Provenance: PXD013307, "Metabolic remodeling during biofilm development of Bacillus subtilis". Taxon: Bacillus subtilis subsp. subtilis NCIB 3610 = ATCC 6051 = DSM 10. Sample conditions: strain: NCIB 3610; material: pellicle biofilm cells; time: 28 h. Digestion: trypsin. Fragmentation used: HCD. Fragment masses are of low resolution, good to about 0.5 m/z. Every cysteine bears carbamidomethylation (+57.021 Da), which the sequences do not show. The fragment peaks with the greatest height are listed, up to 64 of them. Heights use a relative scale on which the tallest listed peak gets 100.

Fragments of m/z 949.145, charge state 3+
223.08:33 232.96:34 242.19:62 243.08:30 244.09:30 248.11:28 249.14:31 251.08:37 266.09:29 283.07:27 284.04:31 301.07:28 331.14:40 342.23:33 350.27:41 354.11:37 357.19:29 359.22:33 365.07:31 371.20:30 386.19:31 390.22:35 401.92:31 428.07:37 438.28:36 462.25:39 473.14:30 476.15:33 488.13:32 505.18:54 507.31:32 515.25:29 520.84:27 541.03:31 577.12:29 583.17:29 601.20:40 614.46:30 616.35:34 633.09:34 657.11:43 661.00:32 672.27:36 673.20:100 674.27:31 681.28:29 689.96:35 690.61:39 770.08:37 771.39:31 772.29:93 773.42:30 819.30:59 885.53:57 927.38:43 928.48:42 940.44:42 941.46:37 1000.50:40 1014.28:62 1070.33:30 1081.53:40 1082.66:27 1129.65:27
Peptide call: CGSSVGIASPPAVWSPYEDIVGTINIR
Match probability: 90%
Theoretical neutral mass: 2844.4116 Da; Matched intensity: 26%; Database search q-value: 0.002; Protein match: Type II methyltransferase M2.BsuMI (ydiP, O34680); Taxon: Bacillus subtilis; Neutral mass: 2844.413 Da; Residues the ladder does not order: C1-S9, P10-Y17, I24-R27
Assigned peaks:
ion	m/z
y4	515.25
y5 +T	616.35
y6 +G	673.20
y7 +V	772.29
y8 +I	885.53
y9 +D	1000.50
y10 +E	1129.65
y18^2	1014.28
b9	819.30
b5-18	473.14
b13-18^2	583.17
y6 13C	674.27
y7 13C	773.42